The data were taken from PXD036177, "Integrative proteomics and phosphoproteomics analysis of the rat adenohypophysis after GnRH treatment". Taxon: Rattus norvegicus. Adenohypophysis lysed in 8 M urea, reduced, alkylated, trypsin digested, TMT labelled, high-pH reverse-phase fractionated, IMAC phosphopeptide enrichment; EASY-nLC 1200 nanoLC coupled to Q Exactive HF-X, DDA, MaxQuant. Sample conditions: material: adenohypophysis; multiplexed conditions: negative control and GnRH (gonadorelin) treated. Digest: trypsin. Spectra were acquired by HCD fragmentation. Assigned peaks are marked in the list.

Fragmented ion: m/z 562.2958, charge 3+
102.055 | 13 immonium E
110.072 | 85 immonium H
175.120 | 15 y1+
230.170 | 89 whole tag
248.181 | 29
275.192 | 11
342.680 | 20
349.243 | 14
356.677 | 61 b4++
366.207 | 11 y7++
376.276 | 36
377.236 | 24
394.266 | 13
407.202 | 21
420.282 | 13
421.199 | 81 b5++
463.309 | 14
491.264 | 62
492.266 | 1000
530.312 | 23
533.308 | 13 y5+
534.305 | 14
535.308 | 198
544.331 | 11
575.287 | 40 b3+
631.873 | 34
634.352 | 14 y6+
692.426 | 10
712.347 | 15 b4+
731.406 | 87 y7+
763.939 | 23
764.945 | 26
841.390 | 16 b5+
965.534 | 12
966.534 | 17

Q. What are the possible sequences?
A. {"(+229.16)-ETDHEIPTISGTR": "confident, 99%"}

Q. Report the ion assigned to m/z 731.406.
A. The signal at m/z 731.406 corresponds to y7+, namely the last 7 residues (PTISGTR), charge 1+.

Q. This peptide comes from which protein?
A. Transporter (Slc6a14, A0A8I6A5L0), residues 631 to 643 (other genes whose proteins hold it: 1).